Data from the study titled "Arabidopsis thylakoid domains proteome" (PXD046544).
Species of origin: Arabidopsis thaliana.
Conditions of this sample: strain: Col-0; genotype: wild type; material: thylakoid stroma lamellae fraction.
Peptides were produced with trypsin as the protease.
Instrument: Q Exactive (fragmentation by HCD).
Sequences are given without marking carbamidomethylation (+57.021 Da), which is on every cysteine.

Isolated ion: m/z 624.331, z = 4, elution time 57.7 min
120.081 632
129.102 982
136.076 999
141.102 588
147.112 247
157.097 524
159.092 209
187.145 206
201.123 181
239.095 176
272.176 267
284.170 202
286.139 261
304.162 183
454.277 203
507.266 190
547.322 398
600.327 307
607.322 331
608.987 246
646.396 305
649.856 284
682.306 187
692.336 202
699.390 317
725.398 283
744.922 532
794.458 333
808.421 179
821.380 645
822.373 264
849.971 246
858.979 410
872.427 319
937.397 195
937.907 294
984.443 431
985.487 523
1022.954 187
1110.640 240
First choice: KASGFSNEYIVVTILM[Oxidation]AAEGIHK
Assignment confidence: very strong, 99%
PTMs: oxidation on M16
Bond coverage: 11 of 22
Stretches of unproven order: K1-N7, T13-L15, A17-E19, G20-I21
Peak identities: 120.081 -> Imm-F; 129.102 -> y1-H2O; 136.076 -> Imm-Y; 147.112 -> y1; 284.170 -> y2; 454.277 -> y4; 600.327 -> y11^2; 649.856 -> y12^2; 692.336 -> b7; 699.390 -> y13^2; 725.398 -> y7; 821.380 -> b8; 872.427 -> y8; 984.443 -> b9